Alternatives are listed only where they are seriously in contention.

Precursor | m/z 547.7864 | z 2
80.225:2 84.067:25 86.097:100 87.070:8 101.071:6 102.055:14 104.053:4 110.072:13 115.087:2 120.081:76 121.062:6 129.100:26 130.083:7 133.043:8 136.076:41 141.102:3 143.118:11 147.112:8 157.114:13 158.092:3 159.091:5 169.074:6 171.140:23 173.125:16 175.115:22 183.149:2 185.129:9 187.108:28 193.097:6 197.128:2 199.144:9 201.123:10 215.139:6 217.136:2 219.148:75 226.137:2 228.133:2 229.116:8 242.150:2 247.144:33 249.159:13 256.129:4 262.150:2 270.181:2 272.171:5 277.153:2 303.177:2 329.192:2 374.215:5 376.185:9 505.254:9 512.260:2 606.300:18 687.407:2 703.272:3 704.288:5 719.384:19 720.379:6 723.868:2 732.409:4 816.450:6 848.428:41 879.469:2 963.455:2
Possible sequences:
1. FVELTMAQR: 0.99
PTMs: none | Formula: C48H79N13O14S | Backbone bonds with an ion: 6 of 8 | Neutral mass: 1093.558 Da | Residues the ladder does not order: F1-V2, Q8-R9
Assignments: 86.097 imm. L/I, 120.081 imm. F, 219.148 a2, 848.428 y7, 247.144 b2, 719.384 y6, 606.300 y5, 102.055 imm. E, 201.123 internal VE-28, 376.185 b3, 505.254 y4, 229.116 internal VE, 215.139 internal LT, 101.071 imm. Q, 374.215 y3, 104.053 imm. M, 158.092 y1-17, 303.177 y2, 197.128 internal LT-18

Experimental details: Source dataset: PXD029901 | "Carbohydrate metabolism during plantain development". In terms of species, the sample is from Musa AAB Group. Sample details: material: fruit pulp; extract: phenol extraction, ammonium acetate precipitation, tryptic digest. Proteolysis: trypsin. Acquisition was done on Q Exactive.